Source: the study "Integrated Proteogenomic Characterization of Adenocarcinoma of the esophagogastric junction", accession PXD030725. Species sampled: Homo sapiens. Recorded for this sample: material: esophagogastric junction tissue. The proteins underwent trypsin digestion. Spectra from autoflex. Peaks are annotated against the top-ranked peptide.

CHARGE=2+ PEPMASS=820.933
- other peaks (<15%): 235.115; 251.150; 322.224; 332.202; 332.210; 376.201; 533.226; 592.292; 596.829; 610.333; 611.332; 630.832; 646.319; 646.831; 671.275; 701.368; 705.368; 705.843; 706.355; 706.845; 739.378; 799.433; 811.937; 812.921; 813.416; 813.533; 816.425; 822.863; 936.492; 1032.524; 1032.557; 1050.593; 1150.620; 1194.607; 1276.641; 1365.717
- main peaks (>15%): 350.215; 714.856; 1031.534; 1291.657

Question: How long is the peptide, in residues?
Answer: Its length is 14 residues.

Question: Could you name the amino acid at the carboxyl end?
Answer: That is lysine (K).

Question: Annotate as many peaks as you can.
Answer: 592.292 y5, 705.368 y6 +I, 1031.534 y9 +PTQ, 1194.607 y10 +Y, 1291.657 y11 +P, 646.319 y11++, 714.856 y12++ +H, 350.215 b3 +VLH, 610.333 b5 +PY, 936.492 b8 +PTQ, 1150.620 b10 +IT, 1365.717 b12 +QS, 705.843 y12-H2O++, 706.355 y12-NH3++, 332.210 b3-H2O, 1032.557 b9-NH3, 630.832 b11-H2O++, 739.378 b13-NH3++, 322.224 a3, 811.937 prec-H2O++, 251.150 internal-LH

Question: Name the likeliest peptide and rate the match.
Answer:
1. VLHPYPTQITQSEK 99%

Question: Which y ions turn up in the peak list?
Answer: y5, y6, y9, y10, y11 and y12.

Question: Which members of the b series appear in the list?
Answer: b3, b5, b8, b10 and b12.

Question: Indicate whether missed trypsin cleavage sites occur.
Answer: No.

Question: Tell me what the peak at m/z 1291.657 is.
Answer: At m/z 1291.657 the ion is y11, which denotes the last 11 residues (PYPTQITQSEK), charge 1+.